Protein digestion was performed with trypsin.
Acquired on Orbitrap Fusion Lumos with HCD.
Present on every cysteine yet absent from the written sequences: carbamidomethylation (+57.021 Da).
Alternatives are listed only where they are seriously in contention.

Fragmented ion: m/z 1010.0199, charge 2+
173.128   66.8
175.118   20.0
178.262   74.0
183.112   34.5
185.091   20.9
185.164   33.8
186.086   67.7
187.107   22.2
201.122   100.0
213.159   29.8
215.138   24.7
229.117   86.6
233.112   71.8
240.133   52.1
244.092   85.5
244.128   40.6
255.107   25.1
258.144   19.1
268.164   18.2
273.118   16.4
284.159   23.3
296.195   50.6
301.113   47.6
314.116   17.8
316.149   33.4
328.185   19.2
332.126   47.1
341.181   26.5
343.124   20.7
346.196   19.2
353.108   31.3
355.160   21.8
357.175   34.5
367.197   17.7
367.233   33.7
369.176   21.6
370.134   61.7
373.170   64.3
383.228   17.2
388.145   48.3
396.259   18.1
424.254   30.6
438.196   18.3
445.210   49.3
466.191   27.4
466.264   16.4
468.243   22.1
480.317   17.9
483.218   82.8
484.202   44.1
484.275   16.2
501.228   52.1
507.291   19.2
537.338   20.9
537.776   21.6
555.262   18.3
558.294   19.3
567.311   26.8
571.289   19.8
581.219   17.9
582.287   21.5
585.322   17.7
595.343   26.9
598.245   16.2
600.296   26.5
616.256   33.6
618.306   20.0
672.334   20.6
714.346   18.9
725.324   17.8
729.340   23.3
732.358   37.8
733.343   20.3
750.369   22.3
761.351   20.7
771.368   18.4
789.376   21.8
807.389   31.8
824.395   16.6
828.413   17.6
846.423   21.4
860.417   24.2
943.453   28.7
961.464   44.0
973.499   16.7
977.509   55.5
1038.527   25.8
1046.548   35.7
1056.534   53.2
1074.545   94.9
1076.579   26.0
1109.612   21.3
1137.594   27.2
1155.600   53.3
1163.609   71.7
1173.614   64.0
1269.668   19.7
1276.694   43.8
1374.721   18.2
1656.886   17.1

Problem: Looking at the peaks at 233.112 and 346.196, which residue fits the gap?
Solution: The residue matching the gap of 113.084 is leucine or isoleucine (L/I), residue mass 113.084.

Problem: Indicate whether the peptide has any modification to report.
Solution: Modified: yes (oxidation on M7).

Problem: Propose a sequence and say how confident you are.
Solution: VTLSTTM[Oxidation]GPGLVIDQGSLDV (0.99)

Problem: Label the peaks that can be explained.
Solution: 173.128 is a2, 183.112 is b2-H2O, 201.122 is b2, 233.112 is y2, 240.133 is internal GSL-H2O, 255.107 is internal QGS-H2O, 258.144 is internal GSL, 268.164 is internal PGL, 273.118 is internal QGS, 296.195 is b3-H2O, 301.113 is internal DQG, 316.149 is internal SLD, 328.185 is y3-H2O, 346.196 is y3, 357.175 is internal IDQ, 367.233 is internal PGLV, 373.170 is internal GSLD, 383.228 is b4-H2O, 388.145 is internal DQGS, 480.317 is internal PGLVI, 484.275 is b5-H2O, 585.322 is b6-H2O, 595.343 is internal PGLVID, 600.296 is y6-H2O, 618.306 is y6, 732.358 is b7-H2O, 750.369 is b7, 789.376 is b8-H2O, 807.389 is b8, 828.413 is y8-H2O, 846.423 is y8, 943.453 is b10-H2O, 961.464 is b10, 1046.548 is a11, 1056.534 is b11-H2O, 1074.545 is b11, 1109.612 is b12-CH4SO, 1155.600 is b12-H2O, 1173.614 is b12, 1269.668 is y13

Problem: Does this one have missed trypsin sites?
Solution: The peptide contains none.

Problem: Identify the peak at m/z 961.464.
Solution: At m/z 961.464 the ion is b10, which denotes the first 10 residues (VTLSTTMGPG), charge 1+.

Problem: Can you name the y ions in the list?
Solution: y2, y3, y6, y8 and y13.